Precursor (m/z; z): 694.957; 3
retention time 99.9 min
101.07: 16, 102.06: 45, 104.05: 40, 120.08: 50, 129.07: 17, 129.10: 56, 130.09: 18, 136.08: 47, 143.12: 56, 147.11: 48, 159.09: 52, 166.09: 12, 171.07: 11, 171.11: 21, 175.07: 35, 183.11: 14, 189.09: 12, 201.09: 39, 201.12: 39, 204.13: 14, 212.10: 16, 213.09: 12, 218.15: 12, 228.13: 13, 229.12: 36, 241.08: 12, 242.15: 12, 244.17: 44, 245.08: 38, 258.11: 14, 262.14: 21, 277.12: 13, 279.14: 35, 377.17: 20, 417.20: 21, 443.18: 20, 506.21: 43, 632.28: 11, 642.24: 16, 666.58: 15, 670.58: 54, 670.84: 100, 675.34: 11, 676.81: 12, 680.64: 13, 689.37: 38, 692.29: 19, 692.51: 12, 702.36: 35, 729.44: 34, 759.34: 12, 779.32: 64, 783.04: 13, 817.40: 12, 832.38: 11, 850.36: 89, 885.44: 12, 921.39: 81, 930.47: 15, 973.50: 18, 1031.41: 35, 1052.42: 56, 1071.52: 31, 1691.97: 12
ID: VAGDDEQSTQMAASWEDDK
Reliability: high
Monoisotopic mass: 2081.8484 Da
Explained intensity: 44%
Taxon: Homo sapiens
Order taken from the database: V1-A2, D4-Q10
Matched peaks: 101.07 immonium Q; 102.06 immonium E; 104.05 immonium M; 129.10 y1-H2O; 130.09 y1-NH3; 143.12 a2; 147.11 y1; 159.09 immonium W; 171.11 b2; 189.09 y3++; 228.13 b3; 262.14 y2; 377.17 y3; 506.21 y4; 632.28 y11-H2O++; 692.29 y5; 779.32 y6; 850.36 y7; 921.39 y8; 1031.41 b10; 1052.42 y9

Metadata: Sample: Homo sapiens. Dissociation method: HCD.